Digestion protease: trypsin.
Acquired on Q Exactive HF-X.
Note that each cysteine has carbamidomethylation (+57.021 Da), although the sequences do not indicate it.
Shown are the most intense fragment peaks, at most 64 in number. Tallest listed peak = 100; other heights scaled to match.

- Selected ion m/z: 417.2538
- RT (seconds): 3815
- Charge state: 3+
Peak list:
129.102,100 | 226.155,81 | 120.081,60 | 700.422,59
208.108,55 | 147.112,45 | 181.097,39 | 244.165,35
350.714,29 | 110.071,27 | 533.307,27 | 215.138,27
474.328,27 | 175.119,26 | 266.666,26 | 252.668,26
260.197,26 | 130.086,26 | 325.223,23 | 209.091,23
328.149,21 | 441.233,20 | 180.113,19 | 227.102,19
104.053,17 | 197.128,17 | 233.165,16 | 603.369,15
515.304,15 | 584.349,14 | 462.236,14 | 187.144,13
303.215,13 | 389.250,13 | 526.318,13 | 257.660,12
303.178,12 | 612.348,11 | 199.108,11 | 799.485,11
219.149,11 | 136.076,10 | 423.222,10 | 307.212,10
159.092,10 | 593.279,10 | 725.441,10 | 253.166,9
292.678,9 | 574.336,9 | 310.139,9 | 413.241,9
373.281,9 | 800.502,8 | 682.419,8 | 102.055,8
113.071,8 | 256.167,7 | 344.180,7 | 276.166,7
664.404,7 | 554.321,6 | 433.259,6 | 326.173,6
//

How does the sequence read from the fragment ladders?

The precursor ion at m/z 417.2538 carries charge 3+, so its neutral mass is 1248.740 Da.

y ladder from the C-terminus, baseline water + proton = 19.018:
y1 147.112: +128.094 = K
y2 260.197: +113.085 = L/I
y3 373.281: +113.084 = L/I
y4 474.328: +101.047 = T
y5 603.369: +129.041 = E
y6 700.422: +97.053 = P
y7 799.485: +99.063 = V
Difference between MH+ and the last y ion: 450.26 = a gap, left open

Together the steps give [gap 450.26]VPETLLK, with each open stretch written as its mass. L = Leu or Ile.

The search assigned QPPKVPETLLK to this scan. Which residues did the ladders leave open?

450.26: QPPK, 450.259 by calculation
The whole peptide comes to 1248.744 Da, against 1248.740 measured.

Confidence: very strong, 99%
Peak annotations: 147.112 y1 +K, 260.197 y2 +L, 373.281 y3 +L, 187.144 y3++, 474.328 y4 +T, 603.369 y5 +E, 700.422 y6 +P, 350.714 y6++, 799.485 y7 +V, 129.102 y1-H2O, 130.086 y1-NH3, 208.108 b2-H2O, 209.091 b2-NH3, 433.259 b4-H2O, 533.307 b5-NH3, 266.666 b5-H2O++, 310.139 int PET-H2O, 325.223 int PKV, 328.149 int PET, 344.180 int ETL, 441.233 int PETL, 554.321 int PETLL, 102.055 immonium E